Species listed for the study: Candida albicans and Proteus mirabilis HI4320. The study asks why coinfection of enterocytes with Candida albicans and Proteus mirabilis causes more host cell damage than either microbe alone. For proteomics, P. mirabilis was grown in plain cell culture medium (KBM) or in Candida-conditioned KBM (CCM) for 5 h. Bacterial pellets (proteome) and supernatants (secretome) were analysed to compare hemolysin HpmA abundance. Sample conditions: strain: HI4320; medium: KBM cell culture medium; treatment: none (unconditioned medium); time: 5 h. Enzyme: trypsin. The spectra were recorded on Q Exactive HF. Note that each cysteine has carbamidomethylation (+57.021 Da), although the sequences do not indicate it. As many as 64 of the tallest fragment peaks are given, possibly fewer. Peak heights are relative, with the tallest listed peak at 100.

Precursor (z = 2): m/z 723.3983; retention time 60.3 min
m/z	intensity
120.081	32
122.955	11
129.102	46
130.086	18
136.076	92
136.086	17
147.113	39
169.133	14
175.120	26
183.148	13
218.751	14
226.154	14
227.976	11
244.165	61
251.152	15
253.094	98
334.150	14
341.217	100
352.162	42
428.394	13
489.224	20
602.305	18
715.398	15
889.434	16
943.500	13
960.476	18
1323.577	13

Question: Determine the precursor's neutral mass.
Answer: 1444.782 Da. Working: subtract the proton mass 1.00728 from the m/z, then multiply by 2.

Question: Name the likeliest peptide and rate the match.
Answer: DHVHLLINYPPK
Certainty: 99%

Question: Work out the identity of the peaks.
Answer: 147.113: y1; 244.165: y2; 341.217: y3; 253.094: b2; 352.162: b3; 489.224: b4; 602.305: b5; 715.398: b6; 129.102: y1-H2O; 130.086: y1-NH3; 226.154: y2-H2O; 334.150: b3-H2O; 251.152: int(HL); 136.076: immonium Y

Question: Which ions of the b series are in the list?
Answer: b2, b3, b4, b5 and b6.

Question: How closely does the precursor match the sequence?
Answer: The calculated value is m/z 723.3986, and the resulting error is -0.4 ppm.

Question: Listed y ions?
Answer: y1, y2 and y3.